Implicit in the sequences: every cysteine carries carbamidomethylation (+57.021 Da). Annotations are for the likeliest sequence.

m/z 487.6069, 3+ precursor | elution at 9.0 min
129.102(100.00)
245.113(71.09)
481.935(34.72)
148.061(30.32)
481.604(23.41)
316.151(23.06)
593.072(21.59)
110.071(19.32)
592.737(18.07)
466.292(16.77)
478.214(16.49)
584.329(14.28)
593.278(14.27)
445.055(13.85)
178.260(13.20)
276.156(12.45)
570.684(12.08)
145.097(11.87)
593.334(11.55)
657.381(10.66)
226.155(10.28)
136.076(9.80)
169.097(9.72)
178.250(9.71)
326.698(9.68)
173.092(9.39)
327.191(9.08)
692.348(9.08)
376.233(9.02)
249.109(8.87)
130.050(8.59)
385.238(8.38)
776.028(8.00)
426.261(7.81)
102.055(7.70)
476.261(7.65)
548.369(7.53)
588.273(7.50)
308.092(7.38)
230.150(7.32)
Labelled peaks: 102.055 imm(E); 130.050 y1-H2O+; 148.061 y1+; 276.156 y2+; 316.151 VDT internal; 326.698 b5-H2O++; 327.191 b5-NH3++; 376.233 b6-H2O++; 385.238 b6++; 426.261 b7-NH3++; 481.604 p-H2O+++; 481.935 p-NH3+++; 584.329 b10-H2O++; 593.278 y5+; 593.334 b10++; 657.381 b11++; 692.348 y6+
Leading candidate: QERKKVVDTTKE
Confidence: good
Chemical formula: C61H109N19O22
Theoretical neutral mass: 1459.7995 Da
Precursor error: -0.4 ppm
Protein match: Treacle protein (TCOF1, Q13428)
Taxon: Homo sapiens
Neutral mass: 1459.799 Da

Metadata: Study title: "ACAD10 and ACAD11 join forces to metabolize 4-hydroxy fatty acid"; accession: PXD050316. The sample is from Homo sapiens. Conditions of this sample: material: cell lysate affinity pull-down; extract: anti-HA pull-down. The peptides result from digestion with Glu-C. Instrument and fragmentation method: Orbitrap Fusion Lumos, HCD.